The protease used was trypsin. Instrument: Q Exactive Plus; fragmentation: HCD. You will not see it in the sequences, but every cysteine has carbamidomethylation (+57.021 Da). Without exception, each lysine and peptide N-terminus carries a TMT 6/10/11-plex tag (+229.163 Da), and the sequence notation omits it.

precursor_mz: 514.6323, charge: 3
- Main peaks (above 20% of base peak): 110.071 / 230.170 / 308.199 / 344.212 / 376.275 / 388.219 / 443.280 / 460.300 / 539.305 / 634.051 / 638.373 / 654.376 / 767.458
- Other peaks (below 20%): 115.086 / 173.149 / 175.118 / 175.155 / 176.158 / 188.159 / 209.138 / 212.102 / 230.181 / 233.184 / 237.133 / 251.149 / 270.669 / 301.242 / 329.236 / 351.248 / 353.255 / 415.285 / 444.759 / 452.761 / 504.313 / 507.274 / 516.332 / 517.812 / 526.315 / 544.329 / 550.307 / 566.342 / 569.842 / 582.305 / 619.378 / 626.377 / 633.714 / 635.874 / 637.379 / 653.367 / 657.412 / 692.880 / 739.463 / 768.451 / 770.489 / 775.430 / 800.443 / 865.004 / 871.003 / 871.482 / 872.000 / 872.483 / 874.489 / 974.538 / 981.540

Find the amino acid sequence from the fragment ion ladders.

The precursor at m/z 514.6323 with charge 3+ has a neutral mass of 1540.875 Da.

y series | from C-terminus | start H2O + H+ (19.018):
y1 376.275: +357.257 = K(+229.16)
y2 539.305: +163.030 = M(+31.99)
y3 638.373: +99.068 = V
y4 775.430: +137.057 = H
From the end of the y ladder to the whole peptide (MH+): 766.45 = residues not identified by this step

The b series goes from the N-terminus, and its starting value is a proton (1.007):
b1 344.212: +343.205 = N with the terminal +229.16
b2 443.280: +99.068 = V
b4 654.376: +211.096 = perhaps N + P (order unknown)
b5 767.458: +113.082 = L/I

Result: NV[211.096]LHVM(diox)K, incomplete where a mass is shown. Any L could be I.

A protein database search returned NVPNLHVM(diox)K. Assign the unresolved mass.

211.096 Da is PN, whose residues add up to 211.096.
The whole peptide comes to 1540.880 Da, against 1540.875 measured.

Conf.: 0.90
Identified fragments:
110.071 immonium H
209.138 internal HV-CO
212.102 internal PN
230.170 cleaved tag
237.133 internal HV
251.149 internal LH
344.212 b1+
376.275 y1+
388.219 y4++
415.285 a2+
443.280 b2+
444.759 y5++
452.761 b6++
539.305 y2+
550.307 y7++
626.377 a4+
638.373 y3+
654.376 b4+
739.463 a5+
767.458 b5+
775.430 y4+
871.482 y5-NH3+